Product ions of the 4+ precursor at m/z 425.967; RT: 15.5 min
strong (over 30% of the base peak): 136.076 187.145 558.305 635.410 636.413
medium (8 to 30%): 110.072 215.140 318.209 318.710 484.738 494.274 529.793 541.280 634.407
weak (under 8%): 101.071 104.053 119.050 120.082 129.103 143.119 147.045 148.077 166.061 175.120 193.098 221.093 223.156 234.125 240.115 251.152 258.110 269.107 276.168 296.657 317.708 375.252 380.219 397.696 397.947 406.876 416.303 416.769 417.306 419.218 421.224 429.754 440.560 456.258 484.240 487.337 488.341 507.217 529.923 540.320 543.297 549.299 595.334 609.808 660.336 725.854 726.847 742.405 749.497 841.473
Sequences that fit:
- LHMTHIMFREETR, 99%
Mods: none | Chemical formula: C73H117N23O20S2 | Intensity explained: 18% | Precursor neutral mass: 1699.839 Da
What each peak is: 175.120 (y1), 276.168 (y2), 419.218 (y6^2), 484.738 (y7^2), 541.280 (y8^2), 609.808 (y9^2), 406.876 (y9^3), 660.336 (y10^2), 440.560 (y10^3), 725.854 (y11^2), 484.240 (y11^3), 529.923 (y12^3), 397.696 (y12^4), 251.152 (b2), 223.156 (a2), 104.053 (immonium M), 110.072 (immonium H), 120.082 (immonium F), 397.947 (y12^4 M+1)

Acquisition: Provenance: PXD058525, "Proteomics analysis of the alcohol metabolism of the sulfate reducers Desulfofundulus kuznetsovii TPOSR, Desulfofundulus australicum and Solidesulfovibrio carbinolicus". Conditions of this sample: material: cells; genotype: wild type; treatment: electron donor: ethanol; dose: 20 mM; medium: sulfate basal medium with cobalt and vitamin B12; time: mid-exponential phase. Proteolysis was carried out with trypsin. Peptides were fragmented with HCD and the spectra were recorded on Orbitrap Exploris 480.